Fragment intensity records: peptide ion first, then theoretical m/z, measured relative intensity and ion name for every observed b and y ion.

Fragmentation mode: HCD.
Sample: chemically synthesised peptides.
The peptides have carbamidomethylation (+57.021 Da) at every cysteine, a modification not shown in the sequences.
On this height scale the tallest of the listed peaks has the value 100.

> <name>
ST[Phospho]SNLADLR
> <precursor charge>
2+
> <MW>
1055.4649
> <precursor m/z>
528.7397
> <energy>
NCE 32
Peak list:
1) 175.119 : 9 y_1
2) 269.053 : 4 b_2
3) 288.203 : 100 y_2
4) 403.230 : 22 y_3
5) 474.267 : 55 y_4
6) 587.351 : 30 y_5
7) 701.394 : 29 y_6
8) 788.426 : 23 y_7
//

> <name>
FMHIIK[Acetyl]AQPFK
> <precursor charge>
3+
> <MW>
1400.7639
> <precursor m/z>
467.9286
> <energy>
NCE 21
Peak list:
1) 147.113 : 15 y_1
2) 196.121 : 4 y_3^2
3) 265.133 : 1 b_4^2
4) 279.116 : 3 b_2
5) 294.181 : 7 y_2
6) 295.668 : 3 y_5^2
7) 321.675 : 4 b_5^2
8) 380.721 : 17 y_6^2
9) 391.234 : 100 y_3
10) 406.728 : 63 b_6^2
11) 416.175 : 15 b_3
12) 437.263 : 8 y_7^2
13) 442.247 : 30 b_7^2
14) 493.805 : 1 y_8^2
15) 506.276 : 25 b_8^2
16) 519.293 : 16 y_4
17) 529.259 : 29 b_4
18) 554.802 : 4 b_9^2
19) 562.335 : 27 y_9^2
20) 590.330 : 76 y_5
21) 627.855 : 50 y_10^2
22) 642.343 : 30 b_5
23) 760.435 : 28 y_6
24) 812.449 : 20 b_6
25) 873.519 : 6 y_7
26) 883.486 : 21 b_7
27) 986.603 : 3 y_8
28) 1011.544 : 11 b_8
//

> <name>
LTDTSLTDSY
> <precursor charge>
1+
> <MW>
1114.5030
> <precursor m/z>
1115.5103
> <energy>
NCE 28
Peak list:
1) 182.081 : 4 y_1
2) 215.139 : 25 b_2
3) 269.113 : 19 y_2
4) 330.166 : 33 b_3
5) 384.140 : 12 y_3
6) 431.214 : 48 b_4
7) 485.188 : 22 y_4
8) 518.246 : 100 b_5
9) 598.272 : 25 y_5
10) 631.330 : 55 b_6
11) 685.304 : 10 y_6
12) 732.377 : 31 b_7
13) 786.352 : 6 y_7
14) 847.404 : 28 b_8
15) 901.379 : 3 y_8
16) 934.436 : 18 b_9
//

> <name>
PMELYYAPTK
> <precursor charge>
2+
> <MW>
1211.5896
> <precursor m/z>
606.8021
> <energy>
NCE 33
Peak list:
1) 147.113 : 32 y_1
2) 229.101 : 47 b_2
3) 248.160 : 11 y_2
4) 345.213 : 100 y_3
5) 358.143 : 49 b_3
6) 416.250 : 36 y_4
7) 471.227 : 19 b_4
8) 579.314 : 26 y_5
9) 634.291 : 8 b_5
10) 742.377 : 31 y_6
11) 797.354 : 4 b_6
12) 855.461 : 30 y_7
13) 868.391 : 4 b_7
14) 984.504 : 52 y_8
15) 1115.544 : 33 y_9
//

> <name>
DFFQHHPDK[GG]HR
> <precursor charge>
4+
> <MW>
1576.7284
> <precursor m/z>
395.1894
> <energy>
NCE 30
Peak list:
1) 156.593 : 3 y_2^2
2) 175.119 : 35 y_1
3) 263.103 : 16 b_2
4) 277.662 : 15 y_3^2
5) 312.178 : 16 y_2
6) 335.175 : 2 y_4^2
7) 347.509 : 6 y_7^3
8) 383.701 : 72 y_5^2
9) 390.195 : 2 y_8^3
10) 439.218 : 34 y_9^3
11) 452.231 : 35 y_6^2
12) 488.241 : 5 y_10^3
13) 520.760 : 38 y_7^2
14) 554.316 : 22 y_3
15) 584.790 : 9 y_8^2
16) 658.324 : 7 y_9^2
17) 669.343 : 18 y_4
18) 675.289 : 2 b_5
19) 766.395 : 100 y_5
20) 903.454 : 14 y_6
//

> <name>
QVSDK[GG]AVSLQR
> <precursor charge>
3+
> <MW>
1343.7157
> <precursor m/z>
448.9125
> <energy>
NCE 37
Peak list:
1) 175.119 : 19 y_1
2) 228.134 : 3 b_2
3) 303.178 : 14 y_2
4) 416.262 : 17 y_3
5) 430.193 : 3 b_4
6) 503.294 : 100 y_4
7) 602.362 : 35 y_5
8) 673.399 : 18 y_6
//

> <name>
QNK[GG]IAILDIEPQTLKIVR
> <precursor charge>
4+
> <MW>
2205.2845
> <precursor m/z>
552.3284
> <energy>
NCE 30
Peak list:
1) 175.119 : 6 y_1
2) 243.109 : 2 b_2
3) 274.187 : 2 y_2
4) 299.669 : 1 b_4^2
5) 318.875 : 1 y_8^3
6) 335.188 : 2 b_5^2
7) 387.271 : 5 y_3
8) 391.730 : 4 b_6^2
9) 429.282 : 3 y_7^2
10) 477.808 : 100 y_8^2
11) 485.247 : 2 b_3
12) 505.785 : 2 b_8^2
13) 515.366 : 5 y_4
14) 542.330 : 16 y_9^2
15) 598.331 : 4 b_4
16) 598.872 : 22 y_10^2
17) 628.450 : 4 y_5
18) 656.385 : 74 y_11^2
19) 669.368 : 12 b_5
20) 712.927 : 45 y_12^2
21) 729.498 : 10 y_6
22) 769.469 : 6 y_13^2
23) 782.452 : 13 b_6
24) 804.988 : 3 y_14^2
25) 857.557 : 3 y_7
26) 954.609 : 43 y_8
27) 1010.563 : 1 b_8
28) 1083.652 : 7 y_9
//

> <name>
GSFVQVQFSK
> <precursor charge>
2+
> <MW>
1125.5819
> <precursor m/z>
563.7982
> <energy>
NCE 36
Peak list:
1) 145.061 : 9 b_2
2) 147.113 : 27 y_1
3) 234.145 : 52 y_2
4) 292.129 : 30 b_3
5) 381.213 : 84 y_3
6) 391.198 : 9 b_4
7) 509.272 : 58 y_4
8) 519.256 : 2 b_5
9) 608.340 : 86 y_5
10) 618.325 : 2 b_6
11) 736.399 : 100 y_6
12) 835.467 : 66 y_7
13) 982.536 : 8 y_8
//

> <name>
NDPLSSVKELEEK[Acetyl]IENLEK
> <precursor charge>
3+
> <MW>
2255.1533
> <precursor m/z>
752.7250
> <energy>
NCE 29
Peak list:
1) 147.113 : 11 y_1
2) 230.077 : 46 b_2
3) 276.155 : 9 y_2
4) 327.130 : 17 b_3
5) 373.208 : 1 y_6^2
6) 389.239 : 7 y_3
7) 440.214 : 4 b_4
8) 458.261 : 7 y_7^2
9) 503.282 : 16 y_4
10) 522.782 : 3 y_8^2
11) 527.246 : 3 b_5
12) 542.288 : 1 b_10^2
13) 632.325 : 36 y_5
14) 643.846 : 1 y_10^2
15) 745.409 : 40 y_6
16) 756.383 : 3 b_13^2
17) 772.414 : 13 y_12^2
18) 821.949 : 8 y_13^2
19) 865.465 : 22 y_14^2
20) 908.981 : 98 y_15^2
21) 915.515 : 18 y_7
22) 965.523 : 32 y_16^2
23) 970.484 : 4 b_9
24) 1014.049 : 100 y_17^2
25) 1044.557 : 17 y_8
26) 1071.562 : 3 y_18^2
27) 1083.568 : 1 b_10
28) 1173.600 : 14 y_9
29) 1212.611 : 2 b_11
30) 1286.684 : 8 y_10
31) 1341.653 : 3 b_12
32) 1415.726 : 7 y_11
33) 1543.821 : 3 y_12
//

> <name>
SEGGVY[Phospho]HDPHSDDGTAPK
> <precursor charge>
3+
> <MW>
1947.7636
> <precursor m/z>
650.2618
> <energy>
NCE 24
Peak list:
1) 217.082 : 5 b_2
2) 244.166 : 4 y_2
3) 464.212 : 3 y_9^2
4) 473.272 : 2 y_5
5) 512.738 : 100 y_10^2
6) 580.214 : 2 b_10^2
7) 638.781 : 1 y_12^2
8) 738.757 : 2 b_13^2
9) 760.296 : 4 y_13^2
10) 790.358 : 4 y_8
11) 838.341 : 2 y_15^2
12) 853.310 : 4 b_16^2
13) 866.852 : 15 y_16^2
14) 925.309 : 45 b_8
//

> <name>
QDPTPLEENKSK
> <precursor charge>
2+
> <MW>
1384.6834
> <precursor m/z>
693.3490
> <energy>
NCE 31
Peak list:
1) 147.113 : 4 y_1
2) 234.145 : 10 y_2
3) 244.093 : 28 b_2
4) 341.146 : 3 b_3
5) 362.240 : 3 y_3
6) 442.193 : 5 b_4
7) 472.756 : 65 y_8^2
8) 476.283 : 9 y_4
9) 523.280 : 6 y_9^2
10) 571.806 : 53 y_10^2
11) 605.325 : 13 y_5
12) 620.296 : 2 b_11^2
13) 629.320 : 4 y_11^2
14) 734.368 : 18 y_6
15) 781.373 : 2 b_7
16) 847.452 : 8 y_7
17) 944.505 : 100 y_8
18) 1045.552 : 9 y_9
19) 1142.605 : 49 y_10
20) 1257.632 : 2 y_11
//

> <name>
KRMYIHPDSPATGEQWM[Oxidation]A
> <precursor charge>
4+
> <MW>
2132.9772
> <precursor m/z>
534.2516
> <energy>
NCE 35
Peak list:
1) 143.105 : 1 b_2^2
2) 237.090 : 24 y_2
3) 285.203 : 2 b_2
4) 347.848 : 4 b_8^3
5) 376.859 : 12 b_9^3
6) 409.210 : 6 b_10^3
7) 415.229 : 46 b_6^2
8) 416.244 : 6 b_3
9) 423.170 : 15 y_3
10) 466.571 : 5 b_12^3
11) 521.269 : 24 b_8^2
12) 528.593 : 10 b_14^3
13) 564.785 : 100 b_9^2
14) 579.307 : 4 b_4
15) 613.311 : 11 b_10^2
16) 648.830 : 50 b_11^2
17) 692.391 : 8 b_5
18) 727.864 : 9 b_13^2
19) 792.385 : 8 b_14^2
20) 829.450 : 29 b_6
21) 856.415 : 8 b_15^2
22) 1041.530 : 3 b_8
//

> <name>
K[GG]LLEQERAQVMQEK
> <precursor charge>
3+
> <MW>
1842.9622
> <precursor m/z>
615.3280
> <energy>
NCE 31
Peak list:
1) 147.113 : 9 y_1
2) 276.155 : 5 y_2
3) 356.229 : 7 b_2
4) 404.214 : 3 y_3
5) 469.313 : 7 b_3
6) 495.263 : 3 y_8^2
7) 535.254 : 4 y_4
8) 598.356 : 3 b_4
9) 623.814 : 11 y_10^2
10) 634.323 : 2 y_5
11) 655.365 : 6 b_10^2
12) 688.335 : 27 y_11^2
13) 720.885 : 4 b_11^2
14) 744.877 : 100 y_12^2
15) 801.419 : 31 y_13^2
16) 855.457 : 3 b_6
//